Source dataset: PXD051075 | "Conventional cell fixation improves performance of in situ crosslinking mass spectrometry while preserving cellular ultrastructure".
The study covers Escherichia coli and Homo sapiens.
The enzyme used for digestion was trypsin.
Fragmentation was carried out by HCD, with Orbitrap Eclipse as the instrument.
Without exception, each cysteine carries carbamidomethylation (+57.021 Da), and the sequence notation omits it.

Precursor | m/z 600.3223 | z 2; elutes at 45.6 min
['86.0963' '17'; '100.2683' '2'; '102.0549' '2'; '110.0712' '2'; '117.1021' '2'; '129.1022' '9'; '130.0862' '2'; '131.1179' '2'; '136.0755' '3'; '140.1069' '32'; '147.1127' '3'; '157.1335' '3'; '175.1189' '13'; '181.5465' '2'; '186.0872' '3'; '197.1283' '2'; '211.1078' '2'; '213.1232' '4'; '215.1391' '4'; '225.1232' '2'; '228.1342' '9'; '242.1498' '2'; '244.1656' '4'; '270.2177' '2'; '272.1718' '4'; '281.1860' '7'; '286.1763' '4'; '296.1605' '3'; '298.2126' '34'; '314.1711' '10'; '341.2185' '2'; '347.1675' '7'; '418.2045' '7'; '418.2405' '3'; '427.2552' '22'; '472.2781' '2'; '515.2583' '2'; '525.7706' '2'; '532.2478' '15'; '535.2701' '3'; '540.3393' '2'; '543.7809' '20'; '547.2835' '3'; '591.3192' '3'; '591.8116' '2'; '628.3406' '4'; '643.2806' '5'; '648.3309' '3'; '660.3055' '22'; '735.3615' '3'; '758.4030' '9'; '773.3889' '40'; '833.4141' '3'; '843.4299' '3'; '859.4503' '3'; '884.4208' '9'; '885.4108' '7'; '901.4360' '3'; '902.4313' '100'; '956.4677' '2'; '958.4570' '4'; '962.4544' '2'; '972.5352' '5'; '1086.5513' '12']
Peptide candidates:
1. IK[+56.0262]ELQNAGDR, probability 0.90
Molecular formula: C50H86N16O18; Theoretical neutral mass: 1198.6306 Da; Mass error: -0.5 ppm; Explained intensity: 72%; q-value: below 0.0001; From protein: Plectin (PLEC, Q15149); Species: Homo sapiens; Observed mass: 1198.630 Da; Order not fixed by the main ion series: G8-D9
Fragment ions:
* 175.12 = y1
* 347.17 = y3
* 418.20 = y4
* 532.25 = y5
* 660.31 = y6
* 773.39 = y7
* 902.43 = y8
* 1086.55 = y9
* 543.78 = y9^2
* 298.21 = b2
* 427.26 = b3
* 540.34 = b4
* 643.28 = y6-17
* 884.42 = y8-18
* 885.41 = y8-17
* 535.27 = y9-17^2
* 281.19 = b2-17
* 418.24 = b7-18^2
* 270.22 = a2
* 591.32 = prec-18^2
* 591.81 = prec-17^2
* 186.09 = internal NA
* 242.15 = internal LQ
* 286.18 = internal K[+56.0262]E-28
* 296.16 = internal K[+56.0262]E-18
* 314.17 = internal K[+56.0262]E
* 86.10 = imm(L/I)
* 102.05 = imm(E)